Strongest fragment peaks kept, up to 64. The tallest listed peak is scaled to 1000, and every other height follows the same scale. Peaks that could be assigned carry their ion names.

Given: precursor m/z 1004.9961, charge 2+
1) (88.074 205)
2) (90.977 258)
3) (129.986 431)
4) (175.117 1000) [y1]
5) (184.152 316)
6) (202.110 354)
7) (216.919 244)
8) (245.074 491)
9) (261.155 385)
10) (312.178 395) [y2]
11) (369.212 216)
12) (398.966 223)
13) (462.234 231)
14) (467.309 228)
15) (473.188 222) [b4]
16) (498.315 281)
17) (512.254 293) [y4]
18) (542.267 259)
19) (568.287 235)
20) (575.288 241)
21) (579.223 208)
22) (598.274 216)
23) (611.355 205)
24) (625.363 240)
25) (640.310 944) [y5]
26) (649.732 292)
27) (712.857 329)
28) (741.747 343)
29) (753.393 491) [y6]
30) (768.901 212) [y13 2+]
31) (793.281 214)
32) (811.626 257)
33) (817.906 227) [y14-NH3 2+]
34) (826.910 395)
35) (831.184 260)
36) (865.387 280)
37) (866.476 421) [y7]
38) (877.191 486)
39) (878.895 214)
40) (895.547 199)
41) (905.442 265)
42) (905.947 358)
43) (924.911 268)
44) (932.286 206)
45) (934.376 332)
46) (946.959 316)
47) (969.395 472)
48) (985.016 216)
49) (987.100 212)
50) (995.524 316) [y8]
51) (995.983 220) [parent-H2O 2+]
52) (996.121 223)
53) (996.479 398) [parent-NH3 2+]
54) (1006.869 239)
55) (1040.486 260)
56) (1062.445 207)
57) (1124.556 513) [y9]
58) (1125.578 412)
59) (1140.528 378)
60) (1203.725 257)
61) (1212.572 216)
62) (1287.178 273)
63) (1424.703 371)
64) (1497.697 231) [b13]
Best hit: DIEDLGELEEILQAEHR - 98%
PTMs: none; Molecular formula: C85H137N23O33; Calculated monoisotopic mass: 2007.9749 Da; Precursor mass error: +1.4 ppm; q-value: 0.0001; Species: Haloferax mediterranei; Order not shown by the fragments: D1-D4, L5-L8, A14-E15

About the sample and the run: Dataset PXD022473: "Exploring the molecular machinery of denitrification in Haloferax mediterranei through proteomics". In terms of species, the sample is from Haloferax mediterranei ATCC 33500. Experimental condition: strain: R-4 (ATCC 33500); material: membrane fraction (detergent micelles); genotype: wild type; treatment: anaerobic with 50 mM nitrate (denitrifying); time: 6 days anaerobic incubation; medium: 20% salt water with 0.5% yeast extract; extract: Triton X-100 solubilised membrane proteins; method: reversed-phase peptide LC, positive ESI QTOF, Auto MS/MS. Proteins were subjected to digestion with trypsin. Acquired with CID fragmentation.